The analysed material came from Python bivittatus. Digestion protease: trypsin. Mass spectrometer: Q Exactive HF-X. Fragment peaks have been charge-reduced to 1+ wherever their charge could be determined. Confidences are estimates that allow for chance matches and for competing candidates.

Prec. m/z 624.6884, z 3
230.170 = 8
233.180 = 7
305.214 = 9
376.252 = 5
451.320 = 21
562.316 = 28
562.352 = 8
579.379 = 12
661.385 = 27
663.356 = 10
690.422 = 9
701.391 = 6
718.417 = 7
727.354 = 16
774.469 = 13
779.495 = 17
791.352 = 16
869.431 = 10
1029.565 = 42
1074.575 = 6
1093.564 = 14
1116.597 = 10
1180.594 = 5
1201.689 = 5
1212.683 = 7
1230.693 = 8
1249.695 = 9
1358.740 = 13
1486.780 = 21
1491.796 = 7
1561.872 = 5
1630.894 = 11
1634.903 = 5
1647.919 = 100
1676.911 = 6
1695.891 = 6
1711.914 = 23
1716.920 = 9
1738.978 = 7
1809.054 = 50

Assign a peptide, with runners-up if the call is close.
(+304.21)-RQEM(+15.99)LDSLQK(+304.21) (very high)

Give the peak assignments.
305.214  cleaved tag
451.320  y(1)
562.352  y(2)-NH3
579.379  y(2)
690.422  a(3)
701.391  b(3)-NH3
718.417  b(3)
779.495  y(4)
1029.565  b(6)-CH4SO
1093.564  b(6)
1116.597  b(7)-CH4SO
1180.594  b(7)

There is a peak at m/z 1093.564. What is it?
m/z 1093.564 is labelled b(6), which refers to the first 6 residues (RQEMLD), charge 1+.

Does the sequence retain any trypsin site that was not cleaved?
Missed after R1; count 1.

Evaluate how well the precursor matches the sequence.
That is an error of +0.1 ppm, since the calculated m/z is 624.6883.